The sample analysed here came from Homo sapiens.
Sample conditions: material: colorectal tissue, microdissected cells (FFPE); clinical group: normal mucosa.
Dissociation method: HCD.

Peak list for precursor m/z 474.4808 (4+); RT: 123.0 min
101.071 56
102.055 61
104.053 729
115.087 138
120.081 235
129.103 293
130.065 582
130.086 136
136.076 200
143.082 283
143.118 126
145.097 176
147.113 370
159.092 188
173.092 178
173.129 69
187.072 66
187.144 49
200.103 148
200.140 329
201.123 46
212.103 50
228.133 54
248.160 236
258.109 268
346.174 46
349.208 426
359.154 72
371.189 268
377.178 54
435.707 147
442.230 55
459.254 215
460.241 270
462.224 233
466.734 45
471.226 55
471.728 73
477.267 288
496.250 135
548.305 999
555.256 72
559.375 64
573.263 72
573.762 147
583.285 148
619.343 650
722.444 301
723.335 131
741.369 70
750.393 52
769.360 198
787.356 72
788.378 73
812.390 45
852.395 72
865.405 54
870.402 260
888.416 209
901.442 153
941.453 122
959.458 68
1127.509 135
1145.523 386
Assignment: EDLRSWTAADMAAQTTK
Estimated probability: 99%
Chemical formula: C79H127N23O29S; Share of listed intensity explained: 68%; Bonds covered: 10 of 16; Order not fixed by the main ion series: E1-T7
Peak assignments: y1 (147.113) | y2 (248.160) | y3 (349.208) | y4 (477.267) | y5 (548.305) | y6 (619.343) | y7 (750.393) | y8 (865.405) | b7 (888.416) | b8 (959.458) | b10 (1145.523) | b10^2 (573.263) | y1-H2O (129.103) | y1-NH3 (130.086) | y4-H2O (459.254) | y4-NH3 (460.241) | b4-H2O (496.250) | b5-H2O (583.285) | b7-H2O (870.402) | b7-H2O^2 (435.707) | b8-H2O (941.453) | b8-H2O^2 (471.226) | b8-NH3^2 (471.728) | b10-H2O (1127.509) | a1 (102.055) | AA-CO internal (115.087) | AA internal (143.082) | TA-CO internal (145.097) | TA internal (173.092) | AD internal (187.072) | AQ internal (200.103) | AAD internal (258.109) | TAAD internal (359.154) | imm. Q (101.071) | imm. M (104.053) | imm. W (159.092)